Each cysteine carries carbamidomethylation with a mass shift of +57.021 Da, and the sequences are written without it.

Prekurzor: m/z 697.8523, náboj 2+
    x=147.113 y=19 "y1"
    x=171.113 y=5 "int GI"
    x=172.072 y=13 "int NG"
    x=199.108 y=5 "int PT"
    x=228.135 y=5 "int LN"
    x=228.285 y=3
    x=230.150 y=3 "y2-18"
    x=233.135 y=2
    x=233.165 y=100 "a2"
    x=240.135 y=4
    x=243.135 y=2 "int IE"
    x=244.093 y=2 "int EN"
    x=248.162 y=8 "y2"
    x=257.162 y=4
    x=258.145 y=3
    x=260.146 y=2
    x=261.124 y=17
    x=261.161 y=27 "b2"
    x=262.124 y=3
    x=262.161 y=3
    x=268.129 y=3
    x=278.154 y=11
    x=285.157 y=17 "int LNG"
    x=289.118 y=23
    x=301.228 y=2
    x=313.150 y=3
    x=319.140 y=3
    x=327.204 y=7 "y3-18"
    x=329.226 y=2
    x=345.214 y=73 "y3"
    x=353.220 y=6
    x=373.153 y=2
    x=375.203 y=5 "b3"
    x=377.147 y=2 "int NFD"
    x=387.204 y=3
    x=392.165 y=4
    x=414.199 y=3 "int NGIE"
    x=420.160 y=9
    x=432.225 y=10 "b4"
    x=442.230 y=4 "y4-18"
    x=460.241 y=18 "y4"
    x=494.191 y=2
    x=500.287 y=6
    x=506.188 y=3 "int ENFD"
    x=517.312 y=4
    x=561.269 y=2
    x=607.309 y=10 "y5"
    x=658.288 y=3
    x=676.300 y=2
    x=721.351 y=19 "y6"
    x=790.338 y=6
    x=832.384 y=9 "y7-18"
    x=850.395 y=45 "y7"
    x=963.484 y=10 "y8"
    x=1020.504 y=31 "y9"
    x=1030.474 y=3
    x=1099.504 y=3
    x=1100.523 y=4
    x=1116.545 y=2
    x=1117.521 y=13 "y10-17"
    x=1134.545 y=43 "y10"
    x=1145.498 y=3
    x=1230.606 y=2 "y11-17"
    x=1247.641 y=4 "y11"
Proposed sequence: FLNGIENFDPTK [99%]
Precursor error: +1.6 ppm; Cleavages seen: 11 of 11; Organism: Bombyx mori; Measured neutral mass: 1393.690 Da; Order taken from the database: none

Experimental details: Sample organism: Bombyx mori. Conditions of this sample: material: whole animal; time: pupa, day 3 post-pupation; stage: pupa. Proteins were subjected to digestion with trypsin. Setup: Orbitrap Exploris 480, HCD.